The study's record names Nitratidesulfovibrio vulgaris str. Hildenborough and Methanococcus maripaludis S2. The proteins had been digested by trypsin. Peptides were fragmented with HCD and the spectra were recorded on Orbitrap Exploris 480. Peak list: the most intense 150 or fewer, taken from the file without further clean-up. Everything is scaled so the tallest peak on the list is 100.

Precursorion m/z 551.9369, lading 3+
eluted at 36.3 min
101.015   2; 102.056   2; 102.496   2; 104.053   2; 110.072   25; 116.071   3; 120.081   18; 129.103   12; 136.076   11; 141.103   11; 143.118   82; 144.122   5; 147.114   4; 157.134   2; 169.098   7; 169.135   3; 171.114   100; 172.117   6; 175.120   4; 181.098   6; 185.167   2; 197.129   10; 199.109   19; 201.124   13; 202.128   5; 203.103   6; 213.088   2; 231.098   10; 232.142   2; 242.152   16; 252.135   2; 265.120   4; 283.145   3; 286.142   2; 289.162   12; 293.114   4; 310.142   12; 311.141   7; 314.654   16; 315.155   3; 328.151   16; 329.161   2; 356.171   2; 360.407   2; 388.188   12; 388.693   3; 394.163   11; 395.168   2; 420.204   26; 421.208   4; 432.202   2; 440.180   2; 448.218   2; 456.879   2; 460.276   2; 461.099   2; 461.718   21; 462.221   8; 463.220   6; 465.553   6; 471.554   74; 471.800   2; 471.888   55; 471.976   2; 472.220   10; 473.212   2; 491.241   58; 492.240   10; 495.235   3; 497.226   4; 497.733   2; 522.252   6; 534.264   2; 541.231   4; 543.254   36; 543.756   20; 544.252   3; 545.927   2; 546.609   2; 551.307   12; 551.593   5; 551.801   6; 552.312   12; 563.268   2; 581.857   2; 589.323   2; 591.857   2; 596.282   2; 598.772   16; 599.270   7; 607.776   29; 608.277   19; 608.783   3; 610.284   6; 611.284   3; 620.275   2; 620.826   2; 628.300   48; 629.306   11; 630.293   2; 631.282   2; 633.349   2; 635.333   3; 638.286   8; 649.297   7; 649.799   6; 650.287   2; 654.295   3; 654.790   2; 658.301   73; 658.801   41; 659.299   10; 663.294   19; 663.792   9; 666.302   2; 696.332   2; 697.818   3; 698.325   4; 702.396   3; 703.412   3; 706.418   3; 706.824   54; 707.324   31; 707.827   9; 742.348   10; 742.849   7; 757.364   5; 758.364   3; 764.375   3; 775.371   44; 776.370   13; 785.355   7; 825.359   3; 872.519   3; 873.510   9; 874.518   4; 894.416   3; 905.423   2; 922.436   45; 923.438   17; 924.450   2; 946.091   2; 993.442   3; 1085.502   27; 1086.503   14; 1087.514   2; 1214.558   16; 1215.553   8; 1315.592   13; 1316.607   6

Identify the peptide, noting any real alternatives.
GLAPTEYFFHAMGGR (99%)

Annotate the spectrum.
171.114 -> b2; 143.118 -> a2; 471.554 -> y12 3+; 658.301 -> y11 2+; 491.241 -> y5; 471.888 -> y12 3+ 13C; 706.824 -> y12 2+; 628.300 -> y6; 922.436 -> y8; 775.371 -> y7; 658.801 -> y11 2+ 13C; 543.254 -> y9 2+; 707.324 -> y12 2+ 13C; 607.776 -> y10 2+; 1085.502 -> y9; 420.204 -> y4; 110.072 -> imm H; 461.718 -> y8 2+; 543.756 -> y9 2+ 13C; 199.109 -> PT internal; 608.277 -> y10 2+ 13C; 120.081 -> imm F; 923.438 -> y8 13C; 598.772 -> y10-H2O 2+; 242.152 -> b3; 328.151 -> PTE internal; 314.654 -> y6 2+; 1086.503 -> y9 13C; 1315.592 -> y11; 776.370 -> y7 13C; 310.142 -> PTE-H2O internal; 388.188 -> y7 2+; 289.162 -> y3; 136.076 -> imm Y; 629.306 -> y6 13C; 394.163 -> TEY internal; 141.103 -> AP-CO internal; 472.220 -> y12 3+ 13C2; 742.348 -> y13 2+; 231.098 -> TE internal; 659.299 -> y11 2+ 13C2; 492.240 -> y5 13C; 707.827 -> y12 2+ 13C2; 638.286 -> PTEYF internal; 462.221 -> y8 2+ 13C; 742.849 -> y13 2+ 13C; 599.270 -> y10-H2O 2+ 13C; 649.297 -> y11-H2O 2+; 169.098 -> AP internal; 311.141 -> YF internal; 785.355 -> PTEYFF internal; 181.098 -> PT-H2O internal; 649.799 -> y11-H2O 2+ 13C; 172.117 -> b2 13C; 1316.607 -> y11 13C; 203.103 -> TE-CO internal; 144.122 -> a2 13C; 541.231 -> TEYF internal; 421.208 -> y4 13C; 698.325 -> y12-H2O 2+ 13C; 175.120 -> y1; 265.120 -> EY-CO internal; 293.114 -> EY internal; 608.783 -> y10 2+ 13C2; 315.155 -> y6 2+ 13C; 697.818 -> y12-H2O 2+; 283.145 -> YF-CO internal; 388.693 -> y7 2+ 13C; 495.235 -> y13 3+; 104.053 -> imm M; 1087.514 -> y9 13C2; 440.180 -> EYF internal; 545.927 -> p-H2O 3+; 213.088 -> TE-H2O internal; 356.171 -> FHA internal; 102.056 -> imm E; 232.142 -> y2; 395.168 -> TEY internal 13C; 432.202 -> FFH internal